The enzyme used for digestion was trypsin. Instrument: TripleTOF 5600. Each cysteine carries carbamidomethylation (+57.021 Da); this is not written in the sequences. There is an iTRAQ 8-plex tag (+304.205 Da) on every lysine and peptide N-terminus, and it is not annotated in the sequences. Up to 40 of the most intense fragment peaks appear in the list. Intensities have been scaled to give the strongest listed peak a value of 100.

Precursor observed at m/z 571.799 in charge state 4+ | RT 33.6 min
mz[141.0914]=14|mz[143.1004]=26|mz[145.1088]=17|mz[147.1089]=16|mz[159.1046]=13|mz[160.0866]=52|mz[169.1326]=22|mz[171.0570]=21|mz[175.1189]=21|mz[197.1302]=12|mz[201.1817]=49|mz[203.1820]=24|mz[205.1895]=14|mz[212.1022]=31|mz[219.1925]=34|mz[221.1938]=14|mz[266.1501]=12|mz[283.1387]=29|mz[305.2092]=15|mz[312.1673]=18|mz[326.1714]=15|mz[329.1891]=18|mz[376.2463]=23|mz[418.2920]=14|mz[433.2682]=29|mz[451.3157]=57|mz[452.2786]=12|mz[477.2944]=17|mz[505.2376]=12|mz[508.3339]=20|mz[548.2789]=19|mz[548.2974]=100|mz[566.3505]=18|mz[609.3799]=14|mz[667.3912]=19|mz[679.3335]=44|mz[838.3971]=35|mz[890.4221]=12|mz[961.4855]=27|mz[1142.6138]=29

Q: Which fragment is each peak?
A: 451.3157 [y1 +K], 566.3505 [y2 +D], 667.3912 [y3 +T], 433.2682 [b1 +Q], 548.2974 [b2 +D], 679.3335 [b3 +M], 890.4221 [b5 +PN], 961.4855 [b6 +A], 283.1387 [int PNA], 305.2092 [whole tag]

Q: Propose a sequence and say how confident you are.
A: QDMPNAMPVSELTDK - 99%